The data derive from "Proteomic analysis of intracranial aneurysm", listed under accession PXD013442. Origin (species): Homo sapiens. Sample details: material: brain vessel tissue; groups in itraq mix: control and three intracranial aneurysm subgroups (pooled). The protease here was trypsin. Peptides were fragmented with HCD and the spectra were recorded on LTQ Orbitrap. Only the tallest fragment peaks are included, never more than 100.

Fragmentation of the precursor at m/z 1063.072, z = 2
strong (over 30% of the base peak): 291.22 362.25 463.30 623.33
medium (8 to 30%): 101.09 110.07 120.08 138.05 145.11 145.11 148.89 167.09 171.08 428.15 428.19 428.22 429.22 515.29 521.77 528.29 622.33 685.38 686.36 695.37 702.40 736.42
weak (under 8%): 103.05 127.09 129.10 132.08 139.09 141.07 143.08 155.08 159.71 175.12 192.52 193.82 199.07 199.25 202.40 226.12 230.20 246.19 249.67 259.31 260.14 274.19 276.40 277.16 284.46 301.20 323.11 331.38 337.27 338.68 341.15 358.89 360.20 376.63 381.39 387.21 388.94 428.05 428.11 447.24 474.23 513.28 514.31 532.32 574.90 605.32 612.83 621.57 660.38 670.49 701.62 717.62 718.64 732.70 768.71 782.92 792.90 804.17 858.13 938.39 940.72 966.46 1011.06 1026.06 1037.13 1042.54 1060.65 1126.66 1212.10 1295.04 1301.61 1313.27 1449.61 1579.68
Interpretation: (itraq4)-SQSVRPGADVTFIC(cam)TAK(itraq4) (prob. 99%)
Modified residues: an iTRAQ 4-plex tag on the N-terminus, carbamidomethylation on C14 and an iTRAQ 4-plex tag on K17 | Elemental formula: C86[13C]6H153N25[15N]2O28S | Calculated mass: 2124.1241 Da | Share of listed intensity explained: 52% | Protein match: Basement membrane-specific heparan sulfate proteoglycan core protein (HSPG2, P98160) | Protein positions: 1780-1796 | Precursor neutral mass: 2124.129 Da | Stretches of unproven order: S1-Q2, V4-R5, P6-D9, V10-F12
Assignments: 291.22 is y1; 362.25 is y2; 463.30 is y3; 623.33 is y4; 702.40 is b5; 429.22 is b3-H2O; 685.38 is b5-NH3; 120.08 is immonium F; 736.42 is y5; 695.37 is b12++; 145.11 is intact tag; 686.36 is b12-H2O++; 528.29 is b4-H2O; 521.77 is b9++; 1042.54 is b9; 360.20 is b2; 612.83 is b11-H2O++; 155.08 is internal PG; 341.15 is internal PGAD; 127.09 is internal PG-CO; 226.12 is internal PGA; 274.19 is y1-NH3; 605.32 is y4-H2O; 447.24 is b3